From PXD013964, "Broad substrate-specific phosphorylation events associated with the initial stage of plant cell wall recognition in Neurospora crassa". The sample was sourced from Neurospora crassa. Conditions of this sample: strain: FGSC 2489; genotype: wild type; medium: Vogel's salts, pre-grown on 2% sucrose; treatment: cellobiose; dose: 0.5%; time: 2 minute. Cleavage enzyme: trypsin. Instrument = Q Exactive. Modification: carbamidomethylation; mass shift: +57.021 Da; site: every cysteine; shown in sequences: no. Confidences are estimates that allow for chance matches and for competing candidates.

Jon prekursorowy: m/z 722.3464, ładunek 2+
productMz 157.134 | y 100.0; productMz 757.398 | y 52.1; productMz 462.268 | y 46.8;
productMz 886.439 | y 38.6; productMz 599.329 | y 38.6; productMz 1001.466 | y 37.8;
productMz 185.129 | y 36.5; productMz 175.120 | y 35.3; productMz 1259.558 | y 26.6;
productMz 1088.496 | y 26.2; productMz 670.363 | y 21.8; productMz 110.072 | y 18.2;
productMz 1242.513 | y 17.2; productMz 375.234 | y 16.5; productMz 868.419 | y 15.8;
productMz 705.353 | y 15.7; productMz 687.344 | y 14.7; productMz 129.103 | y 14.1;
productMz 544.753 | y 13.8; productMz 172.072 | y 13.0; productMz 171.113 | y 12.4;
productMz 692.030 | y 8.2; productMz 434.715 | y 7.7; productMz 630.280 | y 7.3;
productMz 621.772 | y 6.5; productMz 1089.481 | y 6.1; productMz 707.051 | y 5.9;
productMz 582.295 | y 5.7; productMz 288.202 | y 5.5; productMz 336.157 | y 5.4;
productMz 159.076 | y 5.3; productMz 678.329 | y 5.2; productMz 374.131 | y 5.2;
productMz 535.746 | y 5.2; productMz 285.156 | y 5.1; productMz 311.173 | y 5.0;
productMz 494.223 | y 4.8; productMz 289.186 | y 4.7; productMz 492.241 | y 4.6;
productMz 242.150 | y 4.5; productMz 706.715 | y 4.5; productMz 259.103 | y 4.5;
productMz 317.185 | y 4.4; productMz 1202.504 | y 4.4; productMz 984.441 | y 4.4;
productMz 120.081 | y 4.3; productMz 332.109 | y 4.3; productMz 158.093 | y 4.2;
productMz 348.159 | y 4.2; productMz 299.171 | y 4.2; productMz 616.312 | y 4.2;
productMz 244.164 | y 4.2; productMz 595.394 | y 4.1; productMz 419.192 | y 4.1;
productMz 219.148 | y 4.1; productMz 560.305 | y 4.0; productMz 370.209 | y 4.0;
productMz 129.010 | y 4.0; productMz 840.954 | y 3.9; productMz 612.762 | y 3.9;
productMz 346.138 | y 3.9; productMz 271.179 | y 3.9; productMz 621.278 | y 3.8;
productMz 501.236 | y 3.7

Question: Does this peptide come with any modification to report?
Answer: The answer is no.

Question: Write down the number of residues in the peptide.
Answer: Length: 14 residues.

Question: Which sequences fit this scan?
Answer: ALGNSDESAHSSIR
Confidence: confident, 99%
Alternatives: nothing close

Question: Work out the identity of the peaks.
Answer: {"175.120": "y1", "288.202": "y2", "375.234": "y3", "462.268": "y4", "599.329": "y5", "670.363": "y6", "757.398": "y7", "886.439": "y8", "1001.466": "y9", "501.236": "y9++", "1088.496": "y10", "544.753": "y10++", "1259.558": "y12", "630.280": "y12++", "185.129": "b2", "242.150": "b3", "158.093": "y1-NH3", "271.179": "y2-NH3", "582.295": "y5-NH3", "868.419": "y8-H2O", "434.715": "y8-H2O++", "984.441": "y9-NH3", "535.746": "y10-H2O++", "621.278": "y12-H2O++", "621.772": "y12-NH3++", "157.134": "a2", "159.076": "SA internal", "171.113": "LG internal", "172.072": "GN internal", "259.103": "GNS internal", "285.156": "LGN internal", "332.109": "SDE internal", "374.131": "GNSD internal", "110.072": "immonium H"}

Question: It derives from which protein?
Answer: cysteine desulfurase (NCU04636, Q1K6H7), residues 442 to 455.

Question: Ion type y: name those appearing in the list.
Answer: y1, y2, y3, y4, y5, y6, y7, y8, y9, y10 and y12.